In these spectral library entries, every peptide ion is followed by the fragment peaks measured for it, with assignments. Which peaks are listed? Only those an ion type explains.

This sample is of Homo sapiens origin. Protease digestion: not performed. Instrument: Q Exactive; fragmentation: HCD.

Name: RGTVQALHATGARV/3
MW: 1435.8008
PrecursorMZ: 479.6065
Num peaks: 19
173.092 94 int AT
209.103 127 int HA
271.656 200 b5^2
307.176 115 b6^2
356.198 527 y7^2
402.245 118 y4
404.224 78 y8-NH3^2
414.245 175 b4
432.246 369 b8^2
467.764 95 b9^2
473.603 159 precursor-H2O^3
503.293 520 y5
542.304 218 b5
574.330 915 y6
585.344 186 a6
613.341 694 b6
698.430 439 a7
711.389 566 y7
726.425 999 b7
Match confidence: near certain